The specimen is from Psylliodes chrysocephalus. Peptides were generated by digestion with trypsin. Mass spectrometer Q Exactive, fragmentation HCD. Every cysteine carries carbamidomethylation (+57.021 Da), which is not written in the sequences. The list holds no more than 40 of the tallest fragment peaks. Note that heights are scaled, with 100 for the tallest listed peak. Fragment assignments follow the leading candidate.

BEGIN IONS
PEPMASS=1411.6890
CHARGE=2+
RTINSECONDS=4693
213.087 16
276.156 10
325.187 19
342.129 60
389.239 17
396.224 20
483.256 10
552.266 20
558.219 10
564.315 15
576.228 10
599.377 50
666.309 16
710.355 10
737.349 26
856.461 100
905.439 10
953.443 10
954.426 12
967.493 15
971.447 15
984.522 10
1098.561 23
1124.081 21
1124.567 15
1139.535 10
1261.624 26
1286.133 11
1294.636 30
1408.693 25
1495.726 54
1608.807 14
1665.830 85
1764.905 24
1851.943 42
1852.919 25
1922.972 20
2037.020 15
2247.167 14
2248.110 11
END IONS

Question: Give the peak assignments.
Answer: 276.156 is y2 +EK | 389.239 is y3 +L | 599.377 is y5 +PL | 856.461 is y7 +PC | 984.522 is y8 +Q | 1098.561 is y9 +N | 1261.624 is y10 +Y | 1408.693 is y11 +F | 1495.726 is y12 +S | 1608.807 is y13 +L | 1665.830 is y14 +G | 1764.905 is y15 +V | 1851.943 is y16 +S | 1922.972 is y17 +A | 2037.020 is y18 +N | 2247.167 is y20 +PL | 1124.081 is y20 2+ | 1294.636 is y23 2+ +PDE | 576.228 is b5 | 971.447 is b9 | 967.493 is y8-NH3 | 1286.133 is y23-NH3 2+ | 558.219 is b5-H2O | 953.443 is b9-H2O | 954.426 is b9-NH3 | 1139.535 is b11-H2O | 213.087 is PD internal | 325.187 is PLN internal | 342.129 is PDE internal | 396.224 is PLNA internal | 483.256 is PLNAS internal | 552.266 is PDEPL internal | 666.309 is PDEPLN internal | 710.355 is PCPLLE internal

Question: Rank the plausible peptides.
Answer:
* SFPDEPLNASVGLSFYNQPCPLLEK, 99%

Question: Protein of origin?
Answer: aralkylamine N-acetyltransferase (PSYICH_LOCUS11427, A0A9P0CZ93), residues 27 to 51.

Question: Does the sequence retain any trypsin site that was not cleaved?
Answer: Count: 0.

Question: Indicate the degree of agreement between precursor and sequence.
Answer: By calculation the m/z is 1411.6889, which means an error of +0.1 ppm.